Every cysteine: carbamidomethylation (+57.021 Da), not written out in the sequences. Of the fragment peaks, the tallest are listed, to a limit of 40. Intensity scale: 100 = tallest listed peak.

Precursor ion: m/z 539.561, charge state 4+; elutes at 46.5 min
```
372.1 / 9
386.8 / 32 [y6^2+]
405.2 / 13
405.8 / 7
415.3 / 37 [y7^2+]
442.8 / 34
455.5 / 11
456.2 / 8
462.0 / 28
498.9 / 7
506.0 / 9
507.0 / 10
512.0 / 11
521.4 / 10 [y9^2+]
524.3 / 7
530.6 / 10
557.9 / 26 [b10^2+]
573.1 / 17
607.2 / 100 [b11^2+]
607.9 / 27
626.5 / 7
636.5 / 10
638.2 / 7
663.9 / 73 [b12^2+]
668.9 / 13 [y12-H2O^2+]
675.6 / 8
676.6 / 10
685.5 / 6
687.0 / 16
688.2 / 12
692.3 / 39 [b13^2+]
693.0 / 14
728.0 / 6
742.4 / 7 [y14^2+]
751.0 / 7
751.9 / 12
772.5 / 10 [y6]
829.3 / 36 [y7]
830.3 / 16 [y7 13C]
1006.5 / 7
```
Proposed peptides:
- LRKQFGAQANVIGPWIQTK 0.90
PTMs: none | Elemental formula: C99H159N29O25 | Calculated monoisotopic mass: 2154.2062 Da | Share of listed intensity explained: 55% | Bond coverage: 5 of 18 | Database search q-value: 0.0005 | Species: Homo sapiens | Precursor neutral mass: 2154.215 Da

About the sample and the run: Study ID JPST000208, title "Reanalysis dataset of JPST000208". Sample from Homo sapiens. SILAC-labelled cell lysates (SW480 light, SW620 heavy) mixed, digested, separated by strong cation exchange fractionation followed by reversed-phase nanoLC-MS/MS with CID on an LTQ Orbitrap Velos. Recorded for this sample: material: cultured cells; health: colorectal cancer; mixed cell lines: SW480 (non-metastatic) and SW620 (metastatic). The enzyme used for digestion was trypsin. Instrument | LTQ Orbitrap Velos. MS2 resolution: low (0.5 m/z tolerance).